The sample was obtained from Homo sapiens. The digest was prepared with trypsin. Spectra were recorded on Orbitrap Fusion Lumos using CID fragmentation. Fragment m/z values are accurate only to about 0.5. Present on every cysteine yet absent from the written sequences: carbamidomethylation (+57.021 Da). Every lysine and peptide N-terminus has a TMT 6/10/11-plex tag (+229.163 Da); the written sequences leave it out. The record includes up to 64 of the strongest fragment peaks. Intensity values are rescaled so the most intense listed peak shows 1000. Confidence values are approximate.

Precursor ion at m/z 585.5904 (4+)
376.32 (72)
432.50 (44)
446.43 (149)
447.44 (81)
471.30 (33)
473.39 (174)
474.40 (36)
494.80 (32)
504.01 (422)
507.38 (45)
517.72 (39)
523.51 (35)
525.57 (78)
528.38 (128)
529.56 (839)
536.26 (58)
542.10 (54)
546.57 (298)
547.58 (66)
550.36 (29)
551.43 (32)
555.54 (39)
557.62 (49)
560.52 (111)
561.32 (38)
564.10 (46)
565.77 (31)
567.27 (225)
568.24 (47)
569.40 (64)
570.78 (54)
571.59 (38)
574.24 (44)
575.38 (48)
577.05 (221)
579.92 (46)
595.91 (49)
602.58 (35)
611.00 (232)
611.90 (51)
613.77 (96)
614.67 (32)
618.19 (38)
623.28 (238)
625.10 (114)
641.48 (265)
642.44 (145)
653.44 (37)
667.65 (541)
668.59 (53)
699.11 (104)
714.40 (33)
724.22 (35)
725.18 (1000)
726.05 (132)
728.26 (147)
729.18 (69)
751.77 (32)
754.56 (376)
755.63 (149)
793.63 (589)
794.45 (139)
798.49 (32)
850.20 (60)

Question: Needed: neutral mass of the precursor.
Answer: 2338.332 Da; that is (m/z − 1.00728) times 4.

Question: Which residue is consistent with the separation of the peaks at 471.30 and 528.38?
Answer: The step is 57.08; glycine (G) has residue mass 57.02 and matches it.

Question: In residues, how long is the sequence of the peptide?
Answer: The peptide has 17 residues.

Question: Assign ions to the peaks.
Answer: 725.18: y10^2, 529.56: y11^3, 793.63: y11^2, 667.65: y9^2, 504.01: b8^2, 754.56: b6, 546.57: y7^2, 641.48: b5, 623.28: b15^3 or b5-H2O, 611.00: y8^2, 567.27: y12^3, 473.39: y2, 446.43: b7^2, 755.63: b6+i, 642.44: b5+i, 528.38: b4, 625.10: b10^2, 560.52: b9^2, 376.32: y1, 474.40: y2+i, 471.30: b3

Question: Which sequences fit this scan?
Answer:
1. AGLGILHDIEGIRYEPK, 99%

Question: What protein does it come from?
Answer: tRNA N6-adenosine threonylcarbamoyltransferase, mitochondrial (OSGEPL1, Q9H4B0), residues 373 to 389.

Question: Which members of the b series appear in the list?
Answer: b3, b4, b5, b6, b7, b8, b9 and b10.

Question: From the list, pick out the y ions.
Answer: y1, y2, y7, y8, y9, y10, y11 and y12.